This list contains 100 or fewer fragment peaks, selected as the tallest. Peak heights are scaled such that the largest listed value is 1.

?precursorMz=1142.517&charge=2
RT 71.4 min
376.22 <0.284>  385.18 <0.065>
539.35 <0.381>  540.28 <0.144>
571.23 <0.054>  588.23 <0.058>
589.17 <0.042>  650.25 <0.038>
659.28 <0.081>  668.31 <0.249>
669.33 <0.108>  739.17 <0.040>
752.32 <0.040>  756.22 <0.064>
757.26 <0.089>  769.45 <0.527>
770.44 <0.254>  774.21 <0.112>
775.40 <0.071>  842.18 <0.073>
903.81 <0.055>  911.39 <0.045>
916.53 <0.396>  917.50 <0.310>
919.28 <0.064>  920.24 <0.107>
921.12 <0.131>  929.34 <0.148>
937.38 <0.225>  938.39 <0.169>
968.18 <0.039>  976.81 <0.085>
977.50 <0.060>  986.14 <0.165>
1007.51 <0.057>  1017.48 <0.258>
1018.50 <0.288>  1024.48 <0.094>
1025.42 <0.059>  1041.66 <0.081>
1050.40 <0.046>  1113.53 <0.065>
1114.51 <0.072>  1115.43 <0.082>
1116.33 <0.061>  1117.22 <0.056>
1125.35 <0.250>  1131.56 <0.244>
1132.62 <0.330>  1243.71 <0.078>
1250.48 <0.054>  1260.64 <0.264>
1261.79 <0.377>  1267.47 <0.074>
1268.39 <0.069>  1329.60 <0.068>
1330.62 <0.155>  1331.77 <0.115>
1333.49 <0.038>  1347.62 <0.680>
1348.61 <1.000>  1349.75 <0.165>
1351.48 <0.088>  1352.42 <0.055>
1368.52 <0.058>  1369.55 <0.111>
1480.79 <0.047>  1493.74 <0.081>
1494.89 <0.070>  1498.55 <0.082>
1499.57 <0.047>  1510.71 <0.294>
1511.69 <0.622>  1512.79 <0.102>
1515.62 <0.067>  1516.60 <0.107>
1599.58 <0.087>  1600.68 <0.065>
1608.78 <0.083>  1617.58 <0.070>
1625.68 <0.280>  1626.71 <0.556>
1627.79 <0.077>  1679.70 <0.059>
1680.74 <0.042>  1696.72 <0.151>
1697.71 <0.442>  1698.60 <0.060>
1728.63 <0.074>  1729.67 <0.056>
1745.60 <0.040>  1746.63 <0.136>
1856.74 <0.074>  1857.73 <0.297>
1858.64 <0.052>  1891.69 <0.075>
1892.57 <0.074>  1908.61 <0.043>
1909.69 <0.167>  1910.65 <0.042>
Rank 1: GQELC[Carbamidomethyl]ADYSENTFTEYK[TMT6plex]
Confidence: confident
Molecular formula: C96[13C]4H147N22[15N]O36S
Theoretical neutral mass: 2283.0204 Da
Matched intensity: 52%
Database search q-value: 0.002
Labelled peaks: y1 (376.22), y2 (539.35), y2 M+1 (540.28), b5-NH3 (571.23), b5 (588.23), b6 (659.28), y3 (668.31), y3 M+1 (669.33), y4-NH3 (752.32), b7-H2O (756.22), b7-NH3 (757.26), y4 (769.45), y4 M+1 (770.44), b7 (774.21), b7 M+1 (775.40), y5 (916.53), b8-H2O (919.28), b8 (937.38), b8 M+1 (938.39), y6 (1017.48), b9 (1024.48), b9 M+1 (1025.42), y7-H2O (1113.53), y7-NH3 (1114.51), y7 (1131.56), b11-NH3 (1250.48), y8 (1260.64), b11 (1267.47), b11 M+1 (1268.39), y9-H2O (1329.60), y9-NH3 (1330.62), y9-NH3 M+1 (1331.77), y9 (1347.62), b12-NH3 (1351.48), b12-NH3 M+1 (1352.42), b12 (1368.52), y10-NH3 (1493.74), y10-NH3 M+1 (1494.89), b13-NH3 (1498.55), b13-NH3 M+1 (1499.57), y10 (1510.71), b13 (1515.62), b14-NH3 (1599.58), b14-NH3 M+1 (1600.68), y11-NH3 (1608.78), y11 (1625.68), y12-NH3 (1679.70), y12-NH3 M+1 (1680.74), y12 (1696.72), b15-NH3 (1728.63), b15-NH3 M+1 (1729.67), b15 (1745.60), y13 (1856.74), b16-NH3 (1891.69), b16-NH3 M+1 (1892.57), b16 (1908.61)

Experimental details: The analysed material came from Homo sapiens. Recorded for this sample: material: bronchoalveolar lavage fluid supernatant; mixed groups: active TB pretreatment and end of treatment in one TMT set; extract: albumin and IgG depleted, C18 StageTip fractionated peptides; fraction: fraction 2. Protein digestion was performed with trypsin. Which instrument and fragmentation? Orbitrap Fusion Lumos and CID. Fragment masses are of low resolution, good to about 0.5 m/z.